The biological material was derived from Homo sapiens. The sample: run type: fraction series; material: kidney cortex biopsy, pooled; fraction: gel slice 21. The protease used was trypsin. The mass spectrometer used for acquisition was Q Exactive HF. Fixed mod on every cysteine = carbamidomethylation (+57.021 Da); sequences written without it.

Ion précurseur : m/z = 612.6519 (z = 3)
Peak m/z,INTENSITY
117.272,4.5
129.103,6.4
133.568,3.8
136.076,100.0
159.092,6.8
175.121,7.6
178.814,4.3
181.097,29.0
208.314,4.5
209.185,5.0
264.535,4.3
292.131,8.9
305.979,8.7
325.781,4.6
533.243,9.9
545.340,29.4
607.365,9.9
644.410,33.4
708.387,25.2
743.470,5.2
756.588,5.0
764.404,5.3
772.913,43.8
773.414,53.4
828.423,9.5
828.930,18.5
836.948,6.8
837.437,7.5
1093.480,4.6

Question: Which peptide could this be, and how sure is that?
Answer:
1. YQESDRQWVVGLLSR 0.99

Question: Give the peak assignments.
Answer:
imm. Y: 136.076
imm. W: 159.092
y1: 175.121
b2: 292.131
y5: 545.340
y10^2: 607.365
y6: 644.410
y12^2: 708.387
y7: 743.470
y13-NH3^2: 764.404
y13^2: 772.913
y13^2 M+1: 773.414
y14-NH3^2: 828.423
y14-NH3^2 M+1: 828.930
y14^2: 836.948
b8: 1093.480

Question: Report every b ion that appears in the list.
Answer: b2 and b8.

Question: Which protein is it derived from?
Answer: N-acetyltransferase 8 (NAT8, Q9UHE5), residues 9 to 23.